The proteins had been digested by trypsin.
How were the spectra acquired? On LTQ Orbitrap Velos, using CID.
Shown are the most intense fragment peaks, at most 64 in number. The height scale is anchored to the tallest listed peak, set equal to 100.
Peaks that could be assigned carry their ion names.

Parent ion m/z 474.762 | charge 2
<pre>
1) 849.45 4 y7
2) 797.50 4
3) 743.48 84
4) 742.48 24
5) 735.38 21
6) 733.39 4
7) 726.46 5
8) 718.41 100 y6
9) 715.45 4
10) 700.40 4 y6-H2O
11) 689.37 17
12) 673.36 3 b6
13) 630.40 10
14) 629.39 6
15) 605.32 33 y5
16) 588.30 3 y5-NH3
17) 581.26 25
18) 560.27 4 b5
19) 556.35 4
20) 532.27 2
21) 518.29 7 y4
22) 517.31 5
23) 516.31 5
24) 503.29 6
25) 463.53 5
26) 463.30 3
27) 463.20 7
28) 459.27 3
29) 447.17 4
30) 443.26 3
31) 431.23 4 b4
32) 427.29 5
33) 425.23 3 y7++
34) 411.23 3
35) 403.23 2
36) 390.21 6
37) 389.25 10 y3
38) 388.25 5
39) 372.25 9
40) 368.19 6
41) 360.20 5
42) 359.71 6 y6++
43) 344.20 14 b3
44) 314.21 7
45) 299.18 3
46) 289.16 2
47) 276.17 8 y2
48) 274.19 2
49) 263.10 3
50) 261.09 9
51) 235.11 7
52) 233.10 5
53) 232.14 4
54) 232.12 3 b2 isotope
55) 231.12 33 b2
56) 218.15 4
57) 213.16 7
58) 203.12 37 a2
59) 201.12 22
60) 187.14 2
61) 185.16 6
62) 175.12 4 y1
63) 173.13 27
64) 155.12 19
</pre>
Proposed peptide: VMLSELTR (99%)
Chemical formula: C40H73N11O13S
Calculated mass: 947.5110 Da
Backbone bonds with an ion: 7 of 7
Order taken from the database: none